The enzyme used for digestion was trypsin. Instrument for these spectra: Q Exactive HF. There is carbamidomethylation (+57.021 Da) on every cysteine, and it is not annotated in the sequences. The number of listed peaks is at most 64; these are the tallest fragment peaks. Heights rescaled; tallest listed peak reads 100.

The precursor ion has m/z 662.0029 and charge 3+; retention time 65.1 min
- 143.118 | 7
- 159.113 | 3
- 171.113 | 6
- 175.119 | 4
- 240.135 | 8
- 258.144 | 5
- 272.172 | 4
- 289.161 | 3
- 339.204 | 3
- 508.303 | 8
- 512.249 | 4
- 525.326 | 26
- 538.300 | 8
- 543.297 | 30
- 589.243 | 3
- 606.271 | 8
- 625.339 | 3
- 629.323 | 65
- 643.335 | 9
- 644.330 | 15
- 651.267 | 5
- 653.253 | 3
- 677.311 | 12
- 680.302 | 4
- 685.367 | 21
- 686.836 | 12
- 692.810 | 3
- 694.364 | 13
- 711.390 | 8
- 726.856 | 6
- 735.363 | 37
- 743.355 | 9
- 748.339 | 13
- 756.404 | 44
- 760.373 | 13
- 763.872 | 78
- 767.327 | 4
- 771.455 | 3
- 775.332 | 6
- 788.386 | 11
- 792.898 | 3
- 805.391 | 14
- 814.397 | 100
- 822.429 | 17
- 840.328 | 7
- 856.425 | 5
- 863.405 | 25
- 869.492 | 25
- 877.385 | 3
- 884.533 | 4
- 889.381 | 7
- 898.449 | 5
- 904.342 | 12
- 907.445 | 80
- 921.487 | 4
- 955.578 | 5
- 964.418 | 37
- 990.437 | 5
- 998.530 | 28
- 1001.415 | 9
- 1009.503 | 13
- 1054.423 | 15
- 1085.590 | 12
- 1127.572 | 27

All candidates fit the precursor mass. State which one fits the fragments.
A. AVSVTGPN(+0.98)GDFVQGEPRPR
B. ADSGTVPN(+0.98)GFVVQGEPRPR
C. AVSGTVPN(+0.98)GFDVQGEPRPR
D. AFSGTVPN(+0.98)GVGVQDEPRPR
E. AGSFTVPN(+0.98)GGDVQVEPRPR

Which one? A, AVSVTGPN(+0.98)GDFVQGEPRPR.

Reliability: 99%
Peak labels:
a2 143.118
b2 171.113
y1 175.119
b3-H2O 240.135
b3 258.144
y2 272.172
b4-H2O 339.204
y4-NH3 508.303
y4 525.326
y9++ 543.297
y11++ 629.323
y12++ 686.836
y6-NH3 694.364
y6 711.390
y13++ 735.363
y14++ 763.872
y15-H2O++ 805.391
y15++ 814.397
y7-NH3 822.429
y17-H2O++ 898.449
y17++ 907.445
y8-NH3 921.487
y9 1085.590